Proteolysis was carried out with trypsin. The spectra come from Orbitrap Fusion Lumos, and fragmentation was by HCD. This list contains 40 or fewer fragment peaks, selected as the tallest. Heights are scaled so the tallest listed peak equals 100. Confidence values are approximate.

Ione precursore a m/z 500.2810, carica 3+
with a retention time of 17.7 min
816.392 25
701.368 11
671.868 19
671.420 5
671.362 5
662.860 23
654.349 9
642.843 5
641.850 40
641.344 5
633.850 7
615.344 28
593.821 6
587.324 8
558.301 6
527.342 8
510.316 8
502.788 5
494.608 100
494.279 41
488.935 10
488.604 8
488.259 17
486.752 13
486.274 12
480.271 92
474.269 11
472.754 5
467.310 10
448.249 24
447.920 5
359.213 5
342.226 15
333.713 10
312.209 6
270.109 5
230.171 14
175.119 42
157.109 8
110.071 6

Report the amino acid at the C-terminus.
Arginine, written R.

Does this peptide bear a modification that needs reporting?
Yes, report a TMT 6/10/11-plex tag on the N-terminus.

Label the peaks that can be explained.
157.109 (y1-H2O); 175.119 (y1); 230.171 (intact tag); 333.713 (y5-NH3++); 342.226 (y5++); 359.213 (b1); 448.249 (y7-NH3++); 486.752 (b6++); 488.259 (b2); 494.279 (precursor-H2O+++); 494.608 (precursor-NH3+++); 510.316 (y4-NH3); 527.342 (y4); 587.324 (b3); 654.349 (b9-NH3++); 662.860 (b9++); 701.368 (b4); 816.392 (b5)

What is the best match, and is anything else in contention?
  (+229.16)-EEVNDRPVRR (prob. 0.99)

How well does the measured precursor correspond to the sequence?
Error -0.2 ppm vs. calculated m/z 500.2811.

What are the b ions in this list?
b1, b2, b3, b4, b5, b6 and b9.